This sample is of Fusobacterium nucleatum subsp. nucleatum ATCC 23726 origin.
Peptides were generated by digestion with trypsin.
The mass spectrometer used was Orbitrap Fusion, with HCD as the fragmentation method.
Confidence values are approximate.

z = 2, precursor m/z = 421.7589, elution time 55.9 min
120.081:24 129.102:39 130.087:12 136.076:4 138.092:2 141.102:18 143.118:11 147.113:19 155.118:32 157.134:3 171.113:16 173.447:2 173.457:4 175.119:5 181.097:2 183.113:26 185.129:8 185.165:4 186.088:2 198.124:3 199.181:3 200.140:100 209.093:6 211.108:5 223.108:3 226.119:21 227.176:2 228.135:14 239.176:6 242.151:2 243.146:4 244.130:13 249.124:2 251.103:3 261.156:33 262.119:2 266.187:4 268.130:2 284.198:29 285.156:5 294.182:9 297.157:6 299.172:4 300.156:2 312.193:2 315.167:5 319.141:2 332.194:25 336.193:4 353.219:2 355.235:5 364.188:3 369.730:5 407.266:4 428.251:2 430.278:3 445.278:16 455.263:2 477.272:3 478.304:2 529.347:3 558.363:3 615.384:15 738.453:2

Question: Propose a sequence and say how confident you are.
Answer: NIGILANK
Conf.: secure, 99%
Other contenders: n/a

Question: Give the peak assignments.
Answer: 147.11 (y1), 261.16 (y2), 332.19 (y3), 445.28 (y4), 558.36 (y5), 615.38 (y6), 228.14 (b2), 285.16 (b3), 129.10 (y1-H2O), 130.09 (y1-NH3), 243.15 (y2-H2O), 244.13 (y2-NH3), 315.17 (y3-NH3), 428.25 (y4-NH3), 211.11 (b2-NH3), 268.13 (b3-NH3), 200.14 (a2), 143.12 (int(IG-CO)), 157.13 (int(LA-CO)), 171.11 (int(IG)), 185.13 (int(LA)), 186.09 (int(AN)), 199.18 (int(IL-CO)), 227.18 (int(IL)), 284.20 (int(IGI)), 299.17 (int(LAN)), 355.24 (int(GILA))

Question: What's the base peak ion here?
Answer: m/z 200.140 represents a2, namely the first 2 residues (NI), charge 1+, minus CO.

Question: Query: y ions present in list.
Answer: y1, y2, y3, y4, y5 and y6.